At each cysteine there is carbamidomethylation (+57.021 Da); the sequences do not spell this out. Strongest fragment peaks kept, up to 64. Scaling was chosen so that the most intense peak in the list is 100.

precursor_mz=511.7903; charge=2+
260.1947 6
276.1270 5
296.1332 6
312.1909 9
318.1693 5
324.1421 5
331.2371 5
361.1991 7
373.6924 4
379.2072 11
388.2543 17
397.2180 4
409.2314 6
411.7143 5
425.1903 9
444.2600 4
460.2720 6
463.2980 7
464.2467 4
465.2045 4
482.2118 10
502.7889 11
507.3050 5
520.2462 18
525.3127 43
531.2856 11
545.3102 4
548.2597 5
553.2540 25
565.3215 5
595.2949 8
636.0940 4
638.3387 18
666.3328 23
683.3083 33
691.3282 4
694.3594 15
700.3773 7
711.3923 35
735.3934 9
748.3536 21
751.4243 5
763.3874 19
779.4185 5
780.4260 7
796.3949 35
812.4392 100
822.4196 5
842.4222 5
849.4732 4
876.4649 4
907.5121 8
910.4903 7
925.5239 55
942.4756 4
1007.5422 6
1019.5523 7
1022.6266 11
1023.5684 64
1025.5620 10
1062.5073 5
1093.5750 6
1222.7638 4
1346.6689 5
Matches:
* PLTWHGALK 99%
Chemical formula: C49H75N13O11 | Explained intensity: 46% | Cleavages seen: 8 of 8 | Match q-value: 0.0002 | Source protein: Lymphocyte antigen 75 (Ly75, Q60767) | Precursor neutral mass: 1021.566 Da | Order not shown by the fragments: none
Identified fragments: y2 260.1947 | b3 312.1909 | b5^2 318.1693 | int. WH 324.1421 | y3 331.2371 | int. HGAL 379.2072 | y4 388.2543 | int. TWH 425.1903 | int. TWHG 482.2118 | p-H2O^2 502.7889 | y5 525.3127 | y6-NH3 694.3594 | y6 711.3923 | a7 735.3934 | b7 763.3874 | y7 812.4392 | b8 876.4649 | y8-H2O 907.5121 | y8 925.5239

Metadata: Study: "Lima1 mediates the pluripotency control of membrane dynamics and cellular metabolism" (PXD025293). Origin (species): Mus musculus. Sample details: treatment: proximity-dependent biotinylation of Lima1 interactors; extract: anti-biotin antibody enrichment of biotinylated peptides. enzyme=trypsin. Data were collected on timsTOF Pro. Processing: isotope clusters collapsed and converted to charge 1; other peaks left as measured.